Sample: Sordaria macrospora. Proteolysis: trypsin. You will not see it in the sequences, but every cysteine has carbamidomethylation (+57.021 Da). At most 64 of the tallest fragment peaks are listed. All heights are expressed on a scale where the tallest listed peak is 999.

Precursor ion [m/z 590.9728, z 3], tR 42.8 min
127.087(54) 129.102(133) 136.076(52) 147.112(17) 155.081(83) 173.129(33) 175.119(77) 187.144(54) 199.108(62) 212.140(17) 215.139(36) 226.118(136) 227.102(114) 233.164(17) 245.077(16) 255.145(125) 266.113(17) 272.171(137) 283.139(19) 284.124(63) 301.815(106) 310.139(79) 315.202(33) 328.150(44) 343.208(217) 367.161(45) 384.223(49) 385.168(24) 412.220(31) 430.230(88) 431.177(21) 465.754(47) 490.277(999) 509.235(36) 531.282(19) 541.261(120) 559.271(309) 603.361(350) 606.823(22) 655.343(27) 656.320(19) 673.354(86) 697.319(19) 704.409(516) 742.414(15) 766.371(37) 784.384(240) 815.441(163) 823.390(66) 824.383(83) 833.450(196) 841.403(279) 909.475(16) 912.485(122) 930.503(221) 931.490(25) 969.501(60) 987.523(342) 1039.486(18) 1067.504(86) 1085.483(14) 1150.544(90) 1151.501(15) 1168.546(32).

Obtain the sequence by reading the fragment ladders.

The 3+ precursor ion, m/z 590.9728, has neutral mass 1769.897 Da.

y ladder as read from the C-terminus, with water plus a proton (19.018) as the base:
y1 175.119: +156.101 = R
y2 272.171: +97.052 = P
y3 343.208: +71.037 = A
y4 490.277: +147.069 = F
y5 603.361: +113.084 = L/I
y6 704.409: +101.048 = T
y7 833.450: +129.041 = E
y8 930.503: +97.053 = P
y9 987.523: +57.020 = G
Intact peptide (MH+) less the final y ion: 783.38 = an open gap

The b ladder begins at 1.007 (a proton) and is read from the N-terminus:
b 315.202: +314.195 = an open gap
b 430.230: +115.028 = D
b 559.271: +129.041 = E
b 656.320: +97.049 = P
b 784.384: +128.064 = Q
b 841.403: +57.019 = G
b 1067.504: +226.101 = a gap, perhaps E + P
b 1168.546: +101.042 = T

Combined: [314.195 Da]DEPQGPETLFAPR. These steps give only the mass of each gap. L is written for L/I.

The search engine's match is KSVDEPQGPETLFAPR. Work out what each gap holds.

KSV weighs 314.195, for the gap of 314.195.
Its calculated mass is 1769.895 Da, and the precursor gives 1769.897.

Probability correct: 99%
Peak annotations: 490.277 y(4), 704.409 y(6), 603.361 y(5), 987.523 y(9), 559.271 b(5), 841.403 b(8), 784.384 b(7), 930.503 y(8), 343.208 y(3), 833.450 y(7), 815.441 y(7)-H2O, 272.171 y(2), 226.118 internal PQ, 255.145 y(2)-NH3, 912.485 y(8)-H2O, 541.261 b(5)-H2O, 227.102 internal EP, 1150.544 b(11)-H2O, 430.230 b(4), 1067.504 b(10), 824.383 b(8)-NH3, 155.081 internal GP, 310.139 internal PET-H2O, 175.119 y(1), 823.390 b(8)-H2O, 284.124 internal GPE, 199.108 b(2)-NH3, 127.087 internal GP-CO, 187.144 internal TL-CO, 465.754 y(8) 2+, 328.150 internal PET, 766.371 b(7)-H2O, 215.139 internal TL, 509.235 internal PQGPE, 315.202 b(3), 1168.546 b(11), 412.220 b(4)-H2O, 385.168 internal GPET, 606.823 y(11) 2+, 431.177 internal SVDE, 656.320 b(6), 283.139 internal PQG, 266.113 internal GPE-H2O, 245.077 internal DE